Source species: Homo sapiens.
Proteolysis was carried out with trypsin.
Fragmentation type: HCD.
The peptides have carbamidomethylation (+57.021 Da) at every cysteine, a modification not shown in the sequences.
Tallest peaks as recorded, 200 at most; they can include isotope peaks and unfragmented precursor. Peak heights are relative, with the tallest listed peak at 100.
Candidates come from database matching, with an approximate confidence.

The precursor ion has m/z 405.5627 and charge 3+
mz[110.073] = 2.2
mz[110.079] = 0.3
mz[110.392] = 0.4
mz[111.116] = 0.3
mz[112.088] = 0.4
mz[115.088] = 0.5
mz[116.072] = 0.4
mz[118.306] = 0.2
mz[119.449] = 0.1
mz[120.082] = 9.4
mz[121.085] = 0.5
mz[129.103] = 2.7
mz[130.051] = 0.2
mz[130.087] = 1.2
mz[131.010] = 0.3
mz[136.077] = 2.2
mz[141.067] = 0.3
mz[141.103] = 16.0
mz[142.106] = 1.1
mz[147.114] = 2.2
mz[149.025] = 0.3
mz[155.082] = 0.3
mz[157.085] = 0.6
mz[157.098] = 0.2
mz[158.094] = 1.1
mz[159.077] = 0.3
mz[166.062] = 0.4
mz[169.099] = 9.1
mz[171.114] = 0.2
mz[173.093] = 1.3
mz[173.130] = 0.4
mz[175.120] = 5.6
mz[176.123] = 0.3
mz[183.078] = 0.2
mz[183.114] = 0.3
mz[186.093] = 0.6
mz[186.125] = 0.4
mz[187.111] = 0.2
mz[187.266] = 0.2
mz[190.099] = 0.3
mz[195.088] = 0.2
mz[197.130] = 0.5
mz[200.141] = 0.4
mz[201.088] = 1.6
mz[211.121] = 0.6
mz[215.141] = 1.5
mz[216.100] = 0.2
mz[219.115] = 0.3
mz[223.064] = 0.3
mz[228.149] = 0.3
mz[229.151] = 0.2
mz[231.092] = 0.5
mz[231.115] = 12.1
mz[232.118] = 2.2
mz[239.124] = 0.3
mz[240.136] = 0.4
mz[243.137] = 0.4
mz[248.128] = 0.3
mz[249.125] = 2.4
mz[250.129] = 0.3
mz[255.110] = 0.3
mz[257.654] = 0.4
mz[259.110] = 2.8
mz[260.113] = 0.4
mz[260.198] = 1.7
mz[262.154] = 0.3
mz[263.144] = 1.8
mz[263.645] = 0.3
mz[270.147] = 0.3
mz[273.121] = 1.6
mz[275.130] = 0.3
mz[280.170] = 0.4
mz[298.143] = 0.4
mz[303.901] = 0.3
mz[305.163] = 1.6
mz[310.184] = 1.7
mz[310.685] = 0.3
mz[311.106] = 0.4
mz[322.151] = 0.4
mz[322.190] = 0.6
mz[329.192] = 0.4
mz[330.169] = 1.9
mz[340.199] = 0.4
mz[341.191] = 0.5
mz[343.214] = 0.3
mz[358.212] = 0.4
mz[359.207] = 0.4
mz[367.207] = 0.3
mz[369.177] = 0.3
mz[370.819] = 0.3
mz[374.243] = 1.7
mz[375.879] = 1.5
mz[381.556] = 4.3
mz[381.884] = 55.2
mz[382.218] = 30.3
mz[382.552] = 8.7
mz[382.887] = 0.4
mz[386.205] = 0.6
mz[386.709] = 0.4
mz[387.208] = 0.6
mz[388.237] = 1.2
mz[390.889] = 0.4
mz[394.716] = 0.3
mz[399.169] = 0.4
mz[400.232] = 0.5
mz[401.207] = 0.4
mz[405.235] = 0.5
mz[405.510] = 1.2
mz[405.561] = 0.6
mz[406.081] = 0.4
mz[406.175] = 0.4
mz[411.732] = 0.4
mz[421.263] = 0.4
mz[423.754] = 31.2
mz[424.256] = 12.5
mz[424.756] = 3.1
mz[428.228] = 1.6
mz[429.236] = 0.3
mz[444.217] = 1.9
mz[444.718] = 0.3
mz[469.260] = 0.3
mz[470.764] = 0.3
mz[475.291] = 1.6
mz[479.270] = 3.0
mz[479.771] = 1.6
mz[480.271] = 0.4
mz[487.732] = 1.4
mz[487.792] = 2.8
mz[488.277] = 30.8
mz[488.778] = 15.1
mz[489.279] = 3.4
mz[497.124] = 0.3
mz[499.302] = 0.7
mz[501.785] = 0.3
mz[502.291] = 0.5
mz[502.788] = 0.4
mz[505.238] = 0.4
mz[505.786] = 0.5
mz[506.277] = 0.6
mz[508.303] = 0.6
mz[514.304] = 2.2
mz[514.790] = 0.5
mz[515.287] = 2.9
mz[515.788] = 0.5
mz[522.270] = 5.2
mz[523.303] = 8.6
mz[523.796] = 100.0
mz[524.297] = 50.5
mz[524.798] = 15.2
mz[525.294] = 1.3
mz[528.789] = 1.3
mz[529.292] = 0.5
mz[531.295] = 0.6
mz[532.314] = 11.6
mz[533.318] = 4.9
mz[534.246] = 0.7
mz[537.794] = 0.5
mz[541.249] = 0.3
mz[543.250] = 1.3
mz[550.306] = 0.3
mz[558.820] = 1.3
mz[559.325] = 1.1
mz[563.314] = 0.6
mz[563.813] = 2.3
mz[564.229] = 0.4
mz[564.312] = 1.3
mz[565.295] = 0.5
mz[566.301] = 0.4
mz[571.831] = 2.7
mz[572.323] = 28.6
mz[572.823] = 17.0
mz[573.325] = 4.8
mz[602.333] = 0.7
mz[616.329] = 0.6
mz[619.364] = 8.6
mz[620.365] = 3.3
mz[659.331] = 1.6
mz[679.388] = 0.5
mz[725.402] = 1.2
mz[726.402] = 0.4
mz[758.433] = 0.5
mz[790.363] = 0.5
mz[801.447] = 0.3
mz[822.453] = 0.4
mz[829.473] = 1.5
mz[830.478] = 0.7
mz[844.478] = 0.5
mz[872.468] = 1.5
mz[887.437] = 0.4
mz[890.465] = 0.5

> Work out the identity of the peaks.
175.120 (y1 +R), 322.190 (y2 +F), 421.263 (y3 +V), 619.364 (y5 +PT), 310.184 (y5++), 388.237 (y6++ +R), 423.754 (y7++ +A), 488.277 (y8++ +Q(deam)), 523.796 (y9++ +A), 572.323 (y10++ +P), 381.884 (y10+++), 169.099 (b2 +AP), 240.136 (b3 +A), 369.177 (b4 +Q(deam)), 158.094 (y1-NH3), 305.163 (y2-NH3), 602.333 (y5-NH3), 758.433 (y6-NH3), 829.473 (y7-NH3), 479.270 (y8-H2O++), 514.790 (y9-H2O++), 515.287 (y9-NH3++), 563.314 (y10-H2O++), 563.813 (y10-NH3++), 141.103 (a2), 405.561 (p+++), 173.093 (int AQ(deam)-CO), 201.088 (int AQ(deam)), 228.149 (int AR), 298.143 (int PAQ(deam)), 428.228 (int AQ(deam)AR), 112.088 (R-NH3 immonium), 120.082 (F immonium), 121.085 (F immonium M+1), 142.106 (a2 M+1), 176.123 (y1 M+1), 310.685 (y5++ M+1), 382.218 (y10+++ M+1), 382.552 (y10+++ M+2), 382.887 (y10+++ M+3), 424.256 (y7++ M+1), 424.756 (y7++ M+2), 479.771 (y8-H2O++ M+1), 480.271 (y8-H2O++ M+2), 488.778 (y8++ M+1), 489.279 (y8++ M+2), 515.788 (y9-NH3++ M+1), 524.297 (y9++ M+1), 524.798 (y9++ M+2), 564.312 (y10-NH3++ M+1), 572.823 (y10++ M+1), 573.325 (y10++ M+2), 620.365 (y5 M+1), 830.478 (y7-NH3 M+1)

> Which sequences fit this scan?
APAQ(deam)ARPTVFR
ID confidence: 99%